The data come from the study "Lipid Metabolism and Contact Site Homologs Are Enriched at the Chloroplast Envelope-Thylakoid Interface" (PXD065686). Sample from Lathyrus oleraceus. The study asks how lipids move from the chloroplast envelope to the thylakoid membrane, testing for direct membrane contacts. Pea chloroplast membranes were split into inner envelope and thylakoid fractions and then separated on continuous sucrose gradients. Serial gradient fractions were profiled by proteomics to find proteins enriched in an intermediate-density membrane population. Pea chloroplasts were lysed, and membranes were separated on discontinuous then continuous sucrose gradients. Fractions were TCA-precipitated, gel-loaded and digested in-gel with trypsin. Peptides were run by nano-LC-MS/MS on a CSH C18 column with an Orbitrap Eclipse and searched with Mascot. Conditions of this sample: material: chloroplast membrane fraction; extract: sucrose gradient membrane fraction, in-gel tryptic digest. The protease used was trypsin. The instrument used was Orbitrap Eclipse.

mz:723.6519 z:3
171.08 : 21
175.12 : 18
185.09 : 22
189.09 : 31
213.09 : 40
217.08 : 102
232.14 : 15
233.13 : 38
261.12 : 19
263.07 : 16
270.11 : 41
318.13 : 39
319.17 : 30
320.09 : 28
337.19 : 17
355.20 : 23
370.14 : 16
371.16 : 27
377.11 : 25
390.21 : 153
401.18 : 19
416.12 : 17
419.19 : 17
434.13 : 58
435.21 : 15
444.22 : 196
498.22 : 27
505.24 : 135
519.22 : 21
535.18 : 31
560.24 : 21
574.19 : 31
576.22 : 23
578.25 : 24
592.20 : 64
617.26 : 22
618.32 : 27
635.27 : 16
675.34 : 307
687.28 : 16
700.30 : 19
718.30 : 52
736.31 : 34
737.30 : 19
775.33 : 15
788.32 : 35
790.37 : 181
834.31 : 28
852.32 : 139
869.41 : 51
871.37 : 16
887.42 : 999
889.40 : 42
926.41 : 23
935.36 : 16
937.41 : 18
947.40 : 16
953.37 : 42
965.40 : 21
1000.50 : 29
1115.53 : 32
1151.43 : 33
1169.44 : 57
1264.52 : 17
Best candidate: TDTPYGTGGGM[Oxidation]DLPN[Deamidated]GLDASGR
Posterior probability: 99%
Not ruled out: none
Mass error: +0.5 ppm | Share of listed intensity explained: 79% | Bonds covered: 16 of 21 | Protein's organism: Pisum sativum | Measured neutral mass: 2167.934 Da | Order taken from the database: T1-D2, P4-Y5, G8-M11
Peak annotations: 887.42 y9 | 675.34 y7 | 444.22 y9^2+ | 790.37 y8 | 390.21 y4 | 505.24 y5 | 217.08 b2 | 1169.44 b12 | 718.30 b7-18 | 869.41 y9-18 | 270.11 internal-PN[Deamidated]G | 213.09 internal-PN[Deamidated] | 318.13 b3 | 233.13 internal-PY-28 | 736.31 b7 | 1151.43 b12-18 | 1115.53 y11 | 189.09 a2 | 319.17 y3 | 1000.50 y10 | 320.09 internal-GM[Oxidation]D | 498.22 internal-PN[Deamidated]GLD | 618.32 y6 | 377.11 internal-GGM[Oxidation]D | 578.25 b5 | 926.41 y19^2+ | 185.09 internal-PN[Deamidated]-28 | 617.26 b6-18 | 560.24 b5-18 | 261.12 internal-PY | 175.12 y1 | 1264.52 b13-18 | 419.19 internal-TPYG | 263.07 internal-M[Oxidation]D | 635.27 b6 | 775.33 b8-18 | 232.14 y2 | 435.21 y9-18^2+